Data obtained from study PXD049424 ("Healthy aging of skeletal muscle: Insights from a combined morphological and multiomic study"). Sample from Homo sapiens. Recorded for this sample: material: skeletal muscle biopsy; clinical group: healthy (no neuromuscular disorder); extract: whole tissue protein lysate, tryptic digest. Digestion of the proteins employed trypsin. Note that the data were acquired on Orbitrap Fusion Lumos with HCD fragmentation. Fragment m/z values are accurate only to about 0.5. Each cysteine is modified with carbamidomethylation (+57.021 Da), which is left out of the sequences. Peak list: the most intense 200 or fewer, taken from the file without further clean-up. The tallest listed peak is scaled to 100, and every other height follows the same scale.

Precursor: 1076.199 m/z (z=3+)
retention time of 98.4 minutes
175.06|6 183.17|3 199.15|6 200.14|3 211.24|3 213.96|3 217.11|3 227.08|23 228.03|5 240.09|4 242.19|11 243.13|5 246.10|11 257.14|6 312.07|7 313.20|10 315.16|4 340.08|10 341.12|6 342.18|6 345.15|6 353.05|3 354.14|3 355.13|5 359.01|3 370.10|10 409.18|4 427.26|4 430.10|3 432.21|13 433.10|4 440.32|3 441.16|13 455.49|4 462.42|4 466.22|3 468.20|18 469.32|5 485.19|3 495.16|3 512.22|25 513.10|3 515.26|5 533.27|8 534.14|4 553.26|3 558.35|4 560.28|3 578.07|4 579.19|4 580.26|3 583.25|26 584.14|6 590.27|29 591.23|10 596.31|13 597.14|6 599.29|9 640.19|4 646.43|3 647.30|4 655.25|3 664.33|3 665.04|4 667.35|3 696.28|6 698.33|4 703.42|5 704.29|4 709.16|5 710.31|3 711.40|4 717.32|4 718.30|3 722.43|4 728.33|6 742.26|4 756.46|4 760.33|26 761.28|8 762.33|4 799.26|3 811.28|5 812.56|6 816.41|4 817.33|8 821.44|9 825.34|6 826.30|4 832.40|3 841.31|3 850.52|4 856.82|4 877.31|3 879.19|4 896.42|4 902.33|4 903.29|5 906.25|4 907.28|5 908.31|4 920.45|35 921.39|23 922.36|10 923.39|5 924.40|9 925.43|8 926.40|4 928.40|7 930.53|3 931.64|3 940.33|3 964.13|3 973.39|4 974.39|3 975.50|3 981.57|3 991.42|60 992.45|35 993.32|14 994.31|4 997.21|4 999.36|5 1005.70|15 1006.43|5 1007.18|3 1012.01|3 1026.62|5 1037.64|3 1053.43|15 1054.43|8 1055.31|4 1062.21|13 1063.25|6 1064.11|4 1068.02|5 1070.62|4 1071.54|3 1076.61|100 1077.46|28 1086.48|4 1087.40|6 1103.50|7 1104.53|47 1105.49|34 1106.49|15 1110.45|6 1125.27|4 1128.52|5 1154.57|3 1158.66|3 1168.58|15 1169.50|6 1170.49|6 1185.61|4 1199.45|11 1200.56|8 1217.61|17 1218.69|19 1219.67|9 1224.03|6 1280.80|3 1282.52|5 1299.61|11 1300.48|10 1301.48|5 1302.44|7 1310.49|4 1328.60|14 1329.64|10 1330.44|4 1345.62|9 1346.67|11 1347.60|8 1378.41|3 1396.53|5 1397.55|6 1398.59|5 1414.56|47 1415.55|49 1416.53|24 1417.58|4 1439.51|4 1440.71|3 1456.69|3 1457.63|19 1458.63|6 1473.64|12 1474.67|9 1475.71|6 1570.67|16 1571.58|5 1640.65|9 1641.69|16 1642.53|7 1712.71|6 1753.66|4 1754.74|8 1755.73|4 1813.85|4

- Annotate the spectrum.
  m/z 175.06: y(1) +R
m/z 246.10: y(2) +A
m/z 345.15: y(3) +V
m/z 432.21: y(4) +S
m/z 533.27: y(5) +T
m/z 590.27: y(6) +G
m/z 703.42: y(7) +L
m/z 760.33: y(8) +G
m/z 920.45: y(9) +C
m/z 991.42: y(10) +A
m/z 1104.53: y(11) +L
m/z 1217.61: y(12) +L
m/z 1345.62: y(13) +Q
m/z 1473.64: y(14) +Q
m/z 211.24: b(2) +LP
m/z 312.07: b(3) +T
m/z 409.18: b(4) +P
m/z 466.22: b(5) +G
m/z 553.26: b(6) +S
m/z 640.19: b(7) +S
m/z 811.28: b(9) +GN
m/z 924.40: b(10) +I
m/z 1053.43: b(11) +E
m/z 1168.58: b(12) +D
m/z 1299.61: b(13) +M
m/z 1414.56: b(14) +D
m/z 1640.65: b(16) +PE
m/z 1753.66: b(17) +L
m/z 877.31: b(17)++
m/z 1005.70: b(19)++ +QQ
m/z 1062.21: b(20)++ +L
m/z 515.26: y(5)-H2O
m/z 973.39: y(10)-H2O
m/z 1086.48: y(11)-H2O
m/z 1456.69: y(14)-NH3
m/z 1282.52: b(13)-NH3
m/z 1396.53: b(14)-H2O
m/z 1397.55: b(14)-NH3
m/z 183.17: a(2)
m/z 1328.60: y(13)-NH3 or y(25)-H2O++
m/z 433.10: y(4) isotope
m/z 534.14: y(5) isotope
m/z 591.23: y(6) isotope
m/z 761.28: y(8) isotope
m/z 921.39: y(9) isotope
m/z 992.45: y(10) isotope
m/z 1054.43: b(11) isotope
m/z 1105.49: y(11) isotope
m/z 1169.50: b(12) isotope
m/z 1300.48: b(13) isotope
m/z 1398.59: b(14)-NH3 isotope
m/z 1415.55: b(14) isotope
m/z 1474.67: y(14) isotope

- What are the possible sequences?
  * LPTPGSSGNIEDMDPELQQLLACGLGTSVAR (0.99)